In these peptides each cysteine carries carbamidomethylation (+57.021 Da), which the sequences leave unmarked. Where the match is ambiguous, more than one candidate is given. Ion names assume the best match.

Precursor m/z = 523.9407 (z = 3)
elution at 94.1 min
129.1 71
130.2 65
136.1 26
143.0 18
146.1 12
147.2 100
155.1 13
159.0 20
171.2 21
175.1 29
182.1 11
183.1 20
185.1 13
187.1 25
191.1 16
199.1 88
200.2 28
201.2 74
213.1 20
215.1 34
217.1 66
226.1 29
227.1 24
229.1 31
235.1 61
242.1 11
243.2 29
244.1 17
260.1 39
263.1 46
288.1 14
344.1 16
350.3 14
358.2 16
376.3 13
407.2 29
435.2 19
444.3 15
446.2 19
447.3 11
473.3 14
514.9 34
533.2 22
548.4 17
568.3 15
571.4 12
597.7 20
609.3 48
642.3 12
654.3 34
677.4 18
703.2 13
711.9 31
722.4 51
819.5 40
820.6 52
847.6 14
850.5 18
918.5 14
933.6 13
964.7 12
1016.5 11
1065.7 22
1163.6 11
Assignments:
y1 147.2
y1-H2O 129.1
a2 235.1
y6 722.4
y5 609.3
b2 263.1
y2 260.1
y11²⁺ 654.3
y12²⁺ 711.9
y3 407.2
y2-NH3 243.2
y9²⁺ 533.2
y9 1065.7
y10²⁺ 597.7
y7 850.5
b3-H2O 358.2
b3 376.3
b10 1163.6
Peptide call: FDLETNKISDFIK (0.99)
Chemical formula: C72H112N16O23; Theoretical neutral mass: 1568.8086 Da; Mass error: -5.3 ppm; Intensity explained: 37%; Backbone bonds with an ion: 10 of 12; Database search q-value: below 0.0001

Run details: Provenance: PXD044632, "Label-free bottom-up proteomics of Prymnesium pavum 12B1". organism=Prymnesium parvum. Experimental condition: strain: 12B1; material: lyophilized cell pellet; extract: tryptic peptides (urea/SDS lysate). Protease used: trypsin. These are HCD spectra acquired on Orbitrap Fusion. Low-resolution MS/MS; allow 0.5 m/z on fragment masses.